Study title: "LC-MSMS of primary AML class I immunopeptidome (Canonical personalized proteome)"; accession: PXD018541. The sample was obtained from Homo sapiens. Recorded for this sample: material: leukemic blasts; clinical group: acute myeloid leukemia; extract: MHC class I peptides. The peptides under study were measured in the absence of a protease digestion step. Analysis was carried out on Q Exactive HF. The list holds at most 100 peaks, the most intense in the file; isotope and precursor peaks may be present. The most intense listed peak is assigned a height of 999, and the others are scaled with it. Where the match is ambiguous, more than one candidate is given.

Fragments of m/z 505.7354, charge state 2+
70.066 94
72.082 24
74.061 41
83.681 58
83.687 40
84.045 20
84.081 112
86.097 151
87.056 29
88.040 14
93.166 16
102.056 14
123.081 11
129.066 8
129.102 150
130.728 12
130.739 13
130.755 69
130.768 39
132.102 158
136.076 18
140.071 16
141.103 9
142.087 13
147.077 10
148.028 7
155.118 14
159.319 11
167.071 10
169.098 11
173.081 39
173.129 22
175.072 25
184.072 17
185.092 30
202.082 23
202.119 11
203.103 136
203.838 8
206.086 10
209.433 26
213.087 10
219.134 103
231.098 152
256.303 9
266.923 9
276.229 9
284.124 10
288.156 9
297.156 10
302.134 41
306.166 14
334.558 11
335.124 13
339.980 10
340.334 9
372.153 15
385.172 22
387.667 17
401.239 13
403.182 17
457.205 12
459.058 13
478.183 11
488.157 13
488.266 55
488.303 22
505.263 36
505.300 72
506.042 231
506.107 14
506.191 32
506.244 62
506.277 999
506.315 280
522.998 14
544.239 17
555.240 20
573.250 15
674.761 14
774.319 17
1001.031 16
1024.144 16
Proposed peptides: {"TEATTSNSSL": "high"}
PTMs: none | Elemental formula: C39H67N11O20 | Share of listed intensity explained: 24% | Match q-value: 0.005 | Protein's organism: Homo sapiens | Residues whose order the peaks leave open: T1-E2, T5-N7
Annotation: 74.06 (a(1)) | 84.05 (immonium E-H2O) | 86.10 (immonium L/I) | 87.06 (immonium N) | 102.06 (immonium E) | 132.10 (y(1)) | 203.10 (a(2)) | 213.09 (b(2)-H2O) | 219.13 (y(2)) | 231.10 (b(2)) | 284.12 (b(3)-H2O) | 288.16 (y(3)-H2O) | 302.13 (b(3)) | 306.17 (y(3)) | 385.17 (b(4)-H2O) | 403.18 (b(4)) | 573.25 (b(6)-H2O) | 774.32 (b(8)-H2O)